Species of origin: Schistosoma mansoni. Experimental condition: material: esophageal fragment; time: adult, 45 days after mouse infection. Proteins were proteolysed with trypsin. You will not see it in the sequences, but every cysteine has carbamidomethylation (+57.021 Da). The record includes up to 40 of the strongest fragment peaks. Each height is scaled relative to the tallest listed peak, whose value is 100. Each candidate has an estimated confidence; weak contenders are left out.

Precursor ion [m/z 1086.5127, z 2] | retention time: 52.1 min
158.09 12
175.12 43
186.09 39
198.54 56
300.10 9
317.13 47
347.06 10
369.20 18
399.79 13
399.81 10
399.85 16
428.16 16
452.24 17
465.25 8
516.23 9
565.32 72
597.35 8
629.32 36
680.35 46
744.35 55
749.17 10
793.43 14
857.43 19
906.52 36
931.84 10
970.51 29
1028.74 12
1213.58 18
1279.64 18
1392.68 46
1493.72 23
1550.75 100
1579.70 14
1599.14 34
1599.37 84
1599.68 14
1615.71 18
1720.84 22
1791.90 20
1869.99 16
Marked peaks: 175.12: y1+ +R, 369.20: y3+ +GH, 516.23: y4+ +M[Oxidation], 629.32: y5+ +I, 744.35: y6+ +D, 857.43: y7+ +I, 970.51: y8+ +L, 186.09: b2+ +NA, 317.13: b3+ +M, 452.24: y4-CH4SO+, 565.32: y5-CH4SO+, 680.35: y6-CH4SO+, 793.43: y7-CH4SO+, 906.52: y8-CH4SO+, 1392.68: y12-CH4SO+, 1493.72: y13-CH4SO+, 1550.75: y14-CH4SO+, 1791.90: y17-CH4SO+, 300.10: b3-NH3+, 428.16: b5-NH3+, 158.09: a2+
Assignment: NAMAGLGTNEQDLIDIM[Oxidation]GHR
How sure: high, 99%
Could also be: none close
Molecular formula: C88H146N28O32S2; Monoisotopic mass: 2171.0099 Da; Mass error: +0.4 ppm; Share of listed intensity explained: 64%; Species: Schistosoma mansoni; Precursor neutral mass: 2171.011 Da